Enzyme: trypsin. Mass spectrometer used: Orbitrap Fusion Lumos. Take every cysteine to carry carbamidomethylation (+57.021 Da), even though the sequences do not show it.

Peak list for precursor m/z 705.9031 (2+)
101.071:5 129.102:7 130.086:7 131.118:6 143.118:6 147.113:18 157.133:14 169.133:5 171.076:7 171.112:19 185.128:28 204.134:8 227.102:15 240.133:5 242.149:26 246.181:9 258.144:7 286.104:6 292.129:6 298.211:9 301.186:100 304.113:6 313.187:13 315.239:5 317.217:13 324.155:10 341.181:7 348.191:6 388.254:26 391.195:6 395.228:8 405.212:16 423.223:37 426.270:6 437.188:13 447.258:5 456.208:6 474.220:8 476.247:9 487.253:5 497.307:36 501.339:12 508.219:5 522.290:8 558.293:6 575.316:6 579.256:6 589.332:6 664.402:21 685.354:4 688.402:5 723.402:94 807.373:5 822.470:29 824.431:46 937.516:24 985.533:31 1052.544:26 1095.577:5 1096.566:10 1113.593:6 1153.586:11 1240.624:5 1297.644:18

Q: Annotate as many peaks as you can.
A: y1 +K (147.11), y2 +G (204.13), y3 +P (301.19), y5 +PV (497.31), y7 +PE (723.40), y8 +V (822.47), y9 +Y (985.53), y10 +Q (1113.59), b2 +LA (185.13), b3 +L (298.21), b4 +Q (426.27), b5 +Y (589.33), b6 +V (688.40), y1-H2O (129.10), y1-NH3 (130.09), y10-H2O (1095.58), y10-NH3 (1096.57), a2 (157.13), PE internal (227.10), LQ internal (242.15), QY internal (292.13), ALQ internal (313.19), PEP internal (324.16), QYV internal (391.20), LQY internal (405.21), VPEP internal (423.22), ALQY internal (476.25), immonium Q (101.07)

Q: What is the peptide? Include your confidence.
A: LALQYVPEPVPGK [high, 99%]

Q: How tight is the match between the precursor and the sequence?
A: m/z calculated: 705.9032. Resulting error: -0.1 ppm.

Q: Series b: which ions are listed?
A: b2, b3, b4, b5 and b6.

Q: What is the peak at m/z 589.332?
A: The m/z 589.332 peak is b5, meaning the first 5 residues (LALQY), charge 1+.